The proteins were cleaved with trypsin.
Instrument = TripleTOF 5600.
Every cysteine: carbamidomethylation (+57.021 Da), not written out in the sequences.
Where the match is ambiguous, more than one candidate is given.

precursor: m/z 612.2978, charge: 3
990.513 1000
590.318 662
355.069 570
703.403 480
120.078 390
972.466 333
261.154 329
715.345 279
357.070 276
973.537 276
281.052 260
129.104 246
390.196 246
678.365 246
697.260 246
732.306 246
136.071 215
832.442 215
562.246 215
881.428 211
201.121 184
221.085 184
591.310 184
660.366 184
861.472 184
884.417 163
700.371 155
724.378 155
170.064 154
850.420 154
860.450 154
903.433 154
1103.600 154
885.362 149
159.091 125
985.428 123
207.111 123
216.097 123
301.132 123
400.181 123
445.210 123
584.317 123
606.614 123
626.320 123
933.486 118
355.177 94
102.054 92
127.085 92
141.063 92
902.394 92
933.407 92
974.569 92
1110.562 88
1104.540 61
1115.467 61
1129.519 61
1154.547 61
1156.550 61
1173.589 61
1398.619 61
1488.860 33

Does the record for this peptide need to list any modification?
No modifications to list.

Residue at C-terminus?
That is lysine (K).

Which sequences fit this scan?
WNTDNTLGTEISLENK
Est. probability: 99%

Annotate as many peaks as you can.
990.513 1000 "y(9)"
590.318 662 "y(5)"
355.069 570 "unknown"
703.403 480 "y(6)"
120.078 390 "unknown"
972.466 333 "unknown"
261.154 329 "y(2)"
715.345 279 "unknown"
357.070 276 "unknown"
973.537 276 "unknown"
281.052 260 "unknown"
129.104 246 "y(1)-H2O"
390.196 246 "y(3)"
678.365 246 "unknown"
697.260 246 "unknown"
732.306 246 "b(6)"
136.071 215 "unknown"
832.442 215 "y(7)"
562.246 215 "unknown"
881.428 211 "unknown"
201.121 184 "unknown"
221.085 184 "unknown"
591.310 184 "unknown"
660.366 184 "unknown"
861.472 184 "unknown"
884.417 163 "unknown"
700.371 155 "unknown"
724.378 155 "unknown"
170.064 154 "unknown"
850.420 154 "unknown"
860.450 154 "unknown"
903.433 154 "unknown"
1103.600 154 "y(10)"
885.362 149 "b(8)-NH3"
159.091 125 "imm W"
985.428 123 "b(9)-H2O"
207.111 123 "unknown"
216.097 123 "unknown"
301.132 123 "b(2)"
400.181 123 "unknown"
445.210 123 "unknown"
584.317 123 "unknown"
606.614 123 "prec-NH3(3+)"
626.320 123 "unknown"
933.486 118 "y(8)"
355.177 94 "unknown"
102.054 92 "imm E"
127.085 92 "unknown"
141.063 92 "unknown"
902.394 92 "b(8)"
933.407 92 "unknown"
974.569 92 "unknown"
1110.562 88 "unknown"
1104.540 61 "unknown"
1115.467 61 "b(10)-NH3"
1129.519 61 "unknown"
1154.547 61 "unknown"
1156.550 61 "unknown"
1173.589 61 "unknown"
1398.619 61 "unknown"
1488.860 33 "unknown"

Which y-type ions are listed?
y2, y3, y5, y6, y7, y8, y9 and y10.